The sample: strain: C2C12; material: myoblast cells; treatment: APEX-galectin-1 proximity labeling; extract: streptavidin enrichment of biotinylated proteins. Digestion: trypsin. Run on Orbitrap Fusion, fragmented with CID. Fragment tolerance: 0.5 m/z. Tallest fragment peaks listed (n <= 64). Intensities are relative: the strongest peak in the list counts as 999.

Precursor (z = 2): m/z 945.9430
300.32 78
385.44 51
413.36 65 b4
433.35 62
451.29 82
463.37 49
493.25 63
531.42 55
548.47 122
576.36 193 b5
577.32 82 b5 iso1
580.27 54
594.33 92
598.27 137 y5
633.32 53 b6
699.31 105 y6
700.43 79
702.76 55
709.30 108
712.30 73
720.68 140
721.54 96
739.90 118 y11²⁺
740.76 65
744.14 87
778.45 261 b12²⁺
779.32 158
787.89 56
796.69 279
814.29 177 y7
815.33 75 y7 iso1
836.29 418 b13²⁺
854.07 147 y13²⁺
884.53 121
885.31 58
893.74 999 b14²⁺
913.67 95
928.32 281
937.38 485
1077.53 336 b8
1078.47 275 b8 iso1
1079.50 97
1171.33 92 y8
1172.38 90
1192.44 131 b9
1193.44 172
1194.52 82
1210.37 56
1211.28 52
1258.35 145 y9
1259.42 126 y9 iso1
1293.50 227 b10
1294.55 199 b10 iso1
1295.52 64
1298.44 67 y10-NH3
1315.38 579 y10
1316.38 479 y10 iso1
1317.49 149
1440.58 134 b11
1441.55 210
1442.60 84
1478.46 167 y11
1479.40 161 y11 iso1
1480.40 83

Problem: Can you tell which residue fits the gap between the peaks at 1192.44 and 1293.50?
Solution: The observed gap, 101.06, agrees with the residue mass of threonine (T), 101.05.

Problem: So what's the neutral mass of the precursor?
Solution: 1889.871 Da = 2 × (m/z − 1.00728).

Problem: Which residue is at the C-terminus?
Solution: Serine, S.

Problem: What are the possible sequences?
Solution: LADLYGSK[+229.1629]DTFDDDS (firm)

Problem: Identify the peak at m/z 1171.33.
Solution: Assignment for m/z 1171.33: y8, i.e. the last 8 residues (KDTFDDDS), charge 1+.

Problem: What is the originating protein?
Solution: Cadherin-11 (Cdh11, P55288), residues 782 to 796.

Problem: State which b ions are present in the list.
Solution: b4, b5, b6, b8, b9, b10, b11, b12, b13 and b14.